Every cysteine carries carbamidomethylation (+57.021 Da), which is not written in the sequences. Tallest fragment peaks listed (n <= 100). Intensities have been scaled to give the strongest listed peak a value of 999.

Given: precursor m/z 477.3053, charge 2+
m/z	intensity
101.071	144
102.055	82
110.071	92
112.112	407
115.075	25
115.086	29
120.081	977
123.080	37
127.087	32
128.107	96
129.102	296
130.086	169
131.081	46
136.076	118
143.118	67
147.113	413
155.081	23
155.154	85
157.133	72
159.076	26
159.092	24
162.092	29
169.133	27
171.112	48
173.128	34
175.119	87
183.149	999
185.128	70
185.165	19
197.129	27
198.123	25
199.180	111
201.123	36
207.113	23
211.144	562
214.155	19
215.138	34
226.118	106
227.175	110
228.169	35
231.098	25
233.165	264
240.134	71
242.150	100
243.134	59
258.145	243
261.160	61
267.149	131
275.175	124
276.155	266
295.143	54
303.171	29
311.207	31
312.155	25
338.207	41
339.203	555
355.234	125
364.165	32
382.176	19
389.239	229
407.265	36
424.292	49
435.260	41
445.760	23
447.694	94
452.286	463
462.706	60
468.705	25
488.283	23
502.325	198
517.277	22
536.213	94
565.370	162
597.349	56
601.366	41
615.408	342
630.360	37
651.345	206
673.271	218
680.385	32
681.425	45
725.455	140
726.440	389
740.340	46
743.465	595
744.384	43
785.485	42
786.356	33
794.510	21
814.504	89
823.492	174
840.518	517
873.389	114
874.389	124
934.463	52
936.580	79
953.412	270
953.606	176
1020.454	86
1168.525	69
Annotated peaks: internal QIP 339.203, y7 840.518, b4 452.286, y1 147.113, y1-H2O 129.102, y2 276.155, y2-H2O 258.145, y3 389.239, y4 502.325, precursor 953.606, y7-NH3 823.492, y1-NH3 130.086, b5 565.370, Q immonium 101.071, b3 355.234, b2 242.150, E immonium 102.055, a4 424.292, b3-NH3 338.207, b4-NH3 435.260, a2 214.155
Proposed peptide: LQIPIIEK
Assignment confidence: secure, 99%
PTMs: none; Molecular formula: C45H80N10O12; Calculated mass: 952.5957 Da; Mass error: +0.3 ppm; Share of listed intensity explained: 33%; Protein match: Signal recognition particle receptor subunit alpha-like (LOC107827168, A0A1S4D8E8); Position in protein: 466-473; Observed mass: 952.596 Da; Order not shown by the fragments: none

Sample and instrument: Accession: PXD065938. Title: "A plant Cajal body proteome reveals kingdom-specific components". Origin (species): Nicotiana benthamiana. Enzyme used for proteolysis: trypsin. The software merged each recognised isotope cluster into one peak at charge 1.